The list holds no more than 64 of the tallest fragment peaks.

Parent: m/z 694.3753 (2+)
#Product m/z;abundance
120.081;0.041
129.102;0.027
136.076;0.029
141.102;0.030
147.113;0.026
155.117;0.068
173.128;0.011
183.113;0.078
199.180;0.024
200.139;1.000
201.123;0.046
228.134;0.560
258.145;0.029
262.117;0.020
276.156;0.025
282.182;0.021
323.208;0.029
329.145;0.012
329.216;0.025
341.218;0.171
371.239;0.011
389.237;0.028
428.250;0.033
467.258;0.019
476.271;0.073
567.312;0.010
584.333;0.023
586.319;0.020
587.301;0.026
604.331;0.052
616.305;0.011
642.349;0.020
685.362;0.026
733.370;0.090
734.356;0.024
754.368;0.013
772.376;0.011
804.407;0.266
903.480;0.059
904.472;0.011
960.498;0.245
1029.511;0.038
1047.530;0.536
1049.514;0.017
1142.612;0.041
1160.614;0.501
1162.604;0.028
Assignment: NILSGVAEQSLEK
Estimated probability: 0.99
Modified residues: none
Calculated mass: 1386.7355 Da
Bond coverage: 11 of 12
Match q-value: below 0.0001
Organism: Nezara viridula
Residues whose order the peaks leave open: N1-I2
Interpreted peaks:
y_1-18 129.102
y_1 147.113
internal LS-28 173.128
internal LS-18 183.113
a_2 200.139
internal LS 201.123
b_2 228.134
y_2-18 258.145
y_2 276.156
b_3-18 323.208
internal AEQ 329.145
b_3 341.218
y_3 389.237
b_4 428.250
b_5-18 467.258
y_4 476.271
b_6-17 567.312
b_6 584.333
y_5-18 586.319
y_5-17 587.301
y_5 604.331
prec-18^2 685.362
y_6 733.370
y_7 804.407
y_8 903.480
y_9 960.498
y_10-18 1029.511
y_10 1047.530
y_11-18 1142.612
y_11 1160.614

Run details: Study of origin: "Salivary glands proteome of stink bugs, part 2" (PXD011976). The sample comes from Nezara viridula. Sample details: material: salivary glands; sex and stage: mature female; extract: soluble protein extract, trypsin digest. Proteins were proteolysed with trypsin. Instrument used: Q Exactive Plus.